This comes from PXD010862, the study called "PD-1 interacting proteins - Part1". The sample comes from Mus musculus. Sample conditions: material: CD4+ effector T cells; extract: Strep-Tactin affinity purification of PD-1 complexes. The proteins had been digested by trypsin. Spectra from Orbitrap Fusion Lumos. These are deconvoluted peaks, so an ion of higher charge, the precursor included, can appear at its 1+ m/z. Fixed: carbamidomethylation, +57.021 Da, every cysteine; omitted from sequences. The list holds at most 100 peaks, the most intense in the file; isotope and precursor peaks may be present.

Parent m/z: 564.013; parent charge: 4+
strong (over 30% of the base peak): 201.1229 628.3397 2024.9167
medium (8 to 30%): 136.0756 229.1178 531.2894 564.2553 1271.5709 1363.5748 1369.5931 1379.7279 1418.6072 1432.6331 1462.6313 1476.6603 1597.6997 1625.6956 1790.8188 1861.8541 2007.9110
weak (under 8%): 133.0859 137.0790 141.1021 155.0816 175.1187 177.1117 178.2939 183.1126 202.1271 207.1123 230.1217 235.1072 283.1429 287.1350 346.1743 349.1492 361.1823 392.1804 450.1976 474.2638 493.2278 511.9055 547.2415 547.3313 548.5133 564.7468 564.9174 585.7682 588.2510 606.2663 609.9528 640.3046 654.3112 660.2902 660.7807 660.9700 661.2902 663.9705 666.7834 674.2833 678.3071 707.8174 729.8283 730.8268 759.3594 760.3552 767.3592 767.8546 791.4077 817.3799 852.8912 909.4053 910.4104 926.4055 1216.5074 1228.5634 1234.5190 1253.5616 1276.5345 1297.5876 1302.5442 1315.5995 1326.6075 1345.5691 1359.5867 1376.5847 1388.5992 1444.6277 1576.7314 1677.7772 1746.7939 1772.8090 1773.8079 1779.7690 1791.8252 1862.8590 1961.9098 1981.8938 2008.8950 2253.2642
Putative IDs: no reliable match